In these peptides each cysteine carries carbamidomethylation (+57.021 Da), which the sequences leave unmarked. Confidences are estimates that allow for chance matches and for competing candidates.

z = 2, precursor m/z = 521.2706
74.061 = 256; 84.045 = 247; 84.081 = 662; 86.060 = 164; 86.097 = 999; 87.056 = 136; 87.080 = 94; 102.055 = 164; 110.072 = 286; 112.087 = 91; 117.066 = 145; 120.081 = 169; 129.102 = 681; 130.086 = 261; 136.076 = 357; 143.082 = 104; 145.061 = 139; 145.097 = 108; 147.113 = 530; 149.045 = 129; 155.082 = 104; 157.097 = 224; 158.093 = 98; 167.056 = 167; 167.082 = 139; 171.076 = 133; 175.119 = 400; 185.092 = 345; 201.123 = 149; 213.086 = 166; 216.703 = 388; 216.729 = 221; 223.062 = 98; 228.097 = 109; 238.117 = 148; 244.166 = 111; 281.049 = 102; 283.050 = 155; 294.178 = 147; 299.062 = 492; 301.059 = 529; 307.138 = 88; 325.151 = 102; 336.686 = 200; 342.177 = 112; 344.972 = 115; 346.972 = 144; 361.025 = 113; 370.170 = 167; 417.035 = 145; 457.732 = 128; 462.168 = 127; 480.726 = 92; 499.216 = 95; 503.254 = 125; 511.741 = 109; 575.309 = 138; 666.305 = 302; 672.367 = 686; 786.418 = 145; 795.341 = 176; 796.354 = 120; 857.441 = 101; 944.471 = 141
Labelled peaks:
175.119	y1 +R
575.309	y5
672.367	y6 +P
336.686	y6²⁺
786.418	y7 +N
857.441	y8 +A
944.471	y9 +S
185.092	b2 +PS
370.170	b4 +AN
158.093	y1-NH3
167.082	b2-H2O
238.117	b3-H2O
157.097	a2
342.177	a4
74.061	immonium T
87.056	immonium N
112.087	immonium R-NH3
Proposed peptides:
  PSANPPTTTR, probability 99%
Calculated monoisotopic mass: 1040.5251 Da | Bond coverage: 6 of 9 | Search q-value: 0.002 | Measured neutral mass: 1040.527 Da | Order not fixed by the main ion series: P6-T9

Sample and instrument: Proteins were proteolysed with trypsin. Recorded with HCD fragmentation (instrument: Q Exactive HF-X).